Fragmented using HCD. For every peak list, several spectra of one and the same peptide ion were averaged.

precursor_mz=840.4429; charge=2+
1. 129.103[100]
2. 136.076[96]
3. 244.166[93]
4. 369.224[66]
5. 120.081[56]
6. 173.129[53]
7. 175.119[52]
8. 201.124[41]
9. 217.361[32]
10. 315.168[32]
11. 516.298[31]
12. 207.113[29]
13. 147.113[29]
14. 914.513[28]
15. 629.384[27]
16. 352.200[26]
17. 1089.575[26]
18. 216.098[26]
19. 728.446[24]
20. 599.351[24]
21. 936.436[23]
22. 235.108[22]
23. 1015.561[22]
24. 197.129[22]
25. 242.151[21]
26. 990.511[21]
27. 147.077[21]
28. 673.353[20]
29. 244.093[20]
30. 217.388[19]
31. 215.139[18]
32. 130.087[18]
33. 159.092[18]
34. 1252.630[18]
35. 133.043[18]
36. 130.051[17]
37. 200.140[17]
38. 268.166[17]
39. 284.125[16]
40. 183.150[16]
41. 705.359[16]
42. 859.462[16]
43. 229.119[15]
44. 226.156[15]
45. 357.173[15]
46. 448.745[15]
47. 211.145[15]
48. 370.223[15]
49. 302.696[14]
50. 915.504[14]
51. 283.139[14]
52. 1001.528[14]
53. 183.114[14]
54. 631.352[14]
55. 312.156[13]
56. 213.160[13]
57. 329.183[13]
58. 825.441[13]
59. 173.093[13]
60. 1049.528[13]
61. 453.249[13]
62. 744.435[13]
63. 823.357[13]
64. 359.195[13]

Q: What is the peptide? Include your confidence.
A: SLNLYVMDLASGQIR - 99%

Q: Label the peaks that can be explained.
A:
imm Y	136.076
a2	173.129
y1	175.119
b2-H2O	183.114
b2	201.124
internal ASG	216.098
b3	315.168
internal LASG	329.183
y6	631.352
b6-NH3	673.353
y7	744.435
y8	859.462
b8	936.436
y9	990.511
b9	1049.528
y10	1089.575
y11	1252.630

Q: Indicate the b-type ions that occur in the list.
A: b2, b3, b8 and b9.

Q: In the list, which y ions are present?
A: y1, y6, y7, y8, y9, y10 and y11.